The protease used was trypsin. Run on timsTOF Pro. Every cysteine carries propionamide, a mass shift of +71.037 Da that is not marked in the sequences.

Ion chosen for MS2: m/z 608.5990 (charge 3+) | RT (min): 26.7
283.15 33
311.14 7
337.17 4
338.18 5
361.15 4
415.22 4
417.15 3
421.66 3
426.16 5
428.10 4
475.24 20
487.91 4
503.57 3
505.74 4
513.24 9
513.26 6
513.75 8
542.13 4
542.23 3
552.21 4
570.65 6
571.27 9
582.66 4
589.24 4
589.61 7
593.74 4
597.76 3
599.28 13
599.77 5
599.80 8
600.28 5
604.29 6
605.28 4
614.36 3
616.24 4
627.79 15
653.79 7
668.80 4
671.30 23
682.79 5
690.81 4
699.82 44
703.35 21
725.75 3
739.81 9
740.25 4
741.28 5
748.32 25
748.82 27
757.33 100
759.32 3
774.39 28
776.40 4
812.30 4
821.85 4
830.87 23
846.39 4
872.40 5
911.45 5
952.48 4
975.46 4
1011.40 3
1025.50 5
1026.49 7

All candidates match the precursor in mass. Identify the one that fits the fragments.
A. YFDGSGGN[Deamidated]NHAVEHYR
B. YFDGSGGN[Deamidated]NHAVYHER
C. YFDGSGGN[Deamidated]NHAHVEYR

A

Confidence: 90%
Other possibilities: YFDGSGGNN[Deamidated]HAVEHYR (prob. 10%)
Annotation (best match):
- y14(2+), 757.33
- y13(2+), 699.82
- a2, 283.15
- y6, 774.39
- y14-NH3(2+), 748.82
- y14-H2O(2+), 748.32
- y15(2+), 830.87
- y12(2+), 671.30
- y5, 703.35
- y3, 475.24
- y11(2+), 627.79
- y10(2+), 599.28
- y8(2+), 513.24
- b2, 311.14
- y4, 604.29
- b3, 426.16
- y7, 911.45
- y2, 338.18
- y8, 1025.50
- b5-H2O, 552.21
- y13-H2O(2+), 690.81
- y15-H2O(2+), 821.85